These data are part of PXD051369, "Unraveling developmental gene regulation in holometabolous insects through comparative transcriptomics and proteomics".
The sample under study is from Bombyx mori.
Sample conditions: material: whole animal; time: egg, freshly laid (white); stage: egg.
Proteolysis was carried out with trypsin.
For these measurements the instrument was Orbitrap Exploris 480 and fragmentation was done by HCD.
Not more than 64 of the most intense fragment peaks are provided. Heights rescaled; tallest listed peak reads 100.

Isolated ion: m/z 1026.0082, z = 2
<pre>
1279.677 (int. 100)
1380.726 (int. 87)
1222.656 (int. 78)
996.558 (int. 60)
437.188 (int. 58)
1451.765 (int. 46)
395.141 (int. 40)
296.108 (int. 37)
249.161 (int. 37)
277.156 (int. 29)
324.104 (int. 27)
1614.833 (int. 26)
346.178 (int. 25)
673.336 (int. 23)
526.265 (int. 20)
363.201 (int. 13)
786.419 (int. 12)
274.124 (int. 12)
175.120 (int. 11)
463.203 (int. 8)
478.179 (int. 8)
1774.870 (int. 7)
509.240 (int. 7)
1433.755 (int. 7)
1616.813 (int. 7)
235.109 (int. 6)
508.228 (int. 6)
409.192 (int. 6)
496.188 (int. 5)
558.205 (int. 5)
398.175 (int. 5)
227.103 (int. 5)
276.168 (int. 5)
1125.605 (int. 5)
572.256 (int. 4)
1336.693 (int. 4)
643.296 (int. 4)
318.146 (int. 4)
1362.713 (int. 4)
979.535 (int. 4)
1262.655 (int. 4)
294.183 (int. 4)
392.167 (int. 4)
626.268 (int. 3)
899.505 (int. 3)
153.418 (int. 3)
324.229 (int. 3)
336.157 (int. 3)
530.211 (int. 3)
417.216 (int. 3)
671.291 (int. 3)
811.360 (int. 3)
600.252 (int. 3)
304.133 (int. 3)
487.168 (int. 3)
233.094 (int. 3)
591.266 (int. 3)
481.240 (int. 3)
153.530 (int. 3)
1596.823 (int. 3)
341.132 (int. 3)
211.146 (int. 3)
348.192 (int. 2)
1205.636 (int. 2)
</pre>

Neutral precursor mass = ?
By the relation M = (m/z − 1.00728) × 2, M is 2050.002 Da.

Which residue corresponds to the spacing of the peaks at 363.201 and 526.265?
Observed difference: 163.064. Matching residue: tyrosine (Y). Residue mass: 163.063.

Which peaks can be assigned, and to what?
y1 (175.120); y2 (276.168); y3 (363.201); y4 (526.265); y5 (673.336); y6 (786.419); y7 (899.505); y8 (996.558); y9 (1125.605); y10 (1222.656); y11 (1279.677); y12 (1380.726); y13 (1451.765); y14 (1614.833); y15 (1774.870); b2 (277.156); b3 (437.188); b4 (600.252); b5 (671.291); y3-NH3 (346.178); y4-NH3 (509.240); y8-NH3 (979.535); y10-NH3 (1205.636); y11-NH3 (1262.655); y12-H2O (1362.713); y13-H2O (1433.755); y14-H2O (1596.823); a2 (249.161); a3 (409.192); a4 (572.256); a5 (643.296); int PL (211.146); int PE (227.103); int YA (235.109); int LC(+57.02) (274.124); int C(+57.02)Y-CO (296.108); int YAT-H2O (318.146); int C(+57.02)Y (324.104); int PLL (324.229); int YAT (336.157); int C(+57.02)YA (395.141); int FYS (398.175); int C(+57.02)YAT (496.188); int LC(+57.02)YA (508.228)

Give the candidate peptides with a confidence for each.
YLC(+57.02)YATGPEPLLFYSTR
Match probability: 99%